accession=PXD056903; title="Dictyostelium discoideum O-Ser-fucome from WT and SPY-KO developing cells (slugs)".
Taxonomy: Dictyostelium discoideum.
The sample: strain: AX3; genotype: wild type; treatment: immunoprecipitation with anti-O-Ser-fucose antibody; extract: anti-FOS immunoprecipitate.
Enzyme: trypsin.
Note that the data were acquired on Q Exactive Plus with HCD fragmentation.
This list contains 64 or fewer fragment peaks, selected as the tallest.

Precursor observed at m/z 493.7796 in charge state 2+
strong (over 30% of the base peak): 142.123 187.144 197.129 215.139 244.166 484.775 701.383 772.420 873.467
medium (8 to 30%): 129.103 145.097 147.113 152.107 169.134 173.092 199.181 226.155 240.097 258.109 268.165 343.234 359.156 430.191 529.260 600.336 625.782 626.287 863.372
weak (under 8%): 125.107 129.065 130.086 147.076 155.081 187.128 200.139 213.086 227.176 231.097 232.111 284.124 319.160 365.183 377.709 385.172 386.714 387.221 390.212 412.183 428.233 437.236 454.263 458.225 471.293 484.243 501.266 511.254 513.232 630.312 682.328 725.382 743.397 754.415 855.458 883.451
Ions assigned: 129.103 is y1-H2O, 130.086 is y1-NH3, 145.097 is internal TA-CO, 147.113 is y1, 155.081 is internal TA-H2O, 173.092 is internal TA, 187.144 is a2, 197.129 is b2-H2O, 213.086 is internal TE-H2O, 215.139 is b2, 226.155 is y2-H2O, 231.097 is internal TE, 240.097 is internal EQ-H2O, 244.166 is y2, 258.109 is internal EQ, 268.165 is b3-H2O, 343.234 is y3, 359.156 is internal TEQ, 377.709 is y7-H2O++, 386.714 is y7++, 387.221 is b4, 428.233 is y8-H2O++, 430.191 is internal ATEQ, 437.236 is y8++, 454.263 is y4-NH3, 458.225 is internal TEQV, 471.293 is y4, 484.775 is precursor-H2O++, 600.336 is y5, 701.383 is y6, 725.382 is b7-H2O, 743.397 is b7, 754.415 is y7-H2O, 772.420 is y7, 855.458 is y8-H2O, 873.467 is y8
Matches:
1. LTATEQVPK	almost certain
Formula: C43H75N11O15 | Mass error: +0.2 ppm | Matched intensity: 78% | Bond coverage: 8 of 8 | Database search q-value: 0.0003 | Taxon: Dictyostelium discoideum | Precursor neutral mass: 985.545 Da | Residues the ladder does not order: none